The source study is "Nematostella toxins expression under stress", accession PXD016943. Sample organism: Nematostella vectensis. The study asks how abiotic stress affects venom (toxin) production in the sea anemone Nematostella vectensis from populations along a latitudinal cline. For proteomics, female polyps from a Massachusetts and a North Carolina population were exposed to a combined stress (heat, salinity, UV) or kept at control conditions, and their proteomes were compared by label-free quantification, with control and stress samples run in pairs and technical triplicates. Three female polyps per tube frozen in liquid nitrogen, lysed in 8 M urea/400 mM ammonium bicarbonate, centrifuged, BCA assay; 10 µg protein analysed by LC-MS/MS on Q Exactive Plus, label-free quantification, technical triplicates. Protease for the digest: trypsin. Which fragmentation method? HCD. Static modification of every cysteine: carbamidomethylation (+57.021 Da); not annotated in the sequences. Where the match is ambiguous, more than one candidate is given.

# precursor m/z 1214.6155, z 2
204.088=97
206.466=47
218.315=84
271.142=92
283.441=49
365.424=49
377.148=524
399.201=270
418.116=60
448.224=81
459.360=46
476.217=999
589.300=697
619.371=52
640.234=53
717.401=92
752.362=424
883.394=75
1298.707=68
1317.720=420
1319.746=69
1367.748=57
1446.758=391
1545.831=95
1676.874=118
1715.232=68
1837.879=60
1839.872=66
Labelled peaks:
y11: 1317.720
y12: 1446.758
y13: 1545.831
y14: 1676.874
b3: 377.148
b4: 476.217
b5: 589.300
b6: 752.362
b7: 883.394
a4: 448.224
Candidate: (carb)-GFEVLYMVEPIDEYAIQQLK (low)
Precursor neutral mass: 2427.216 Da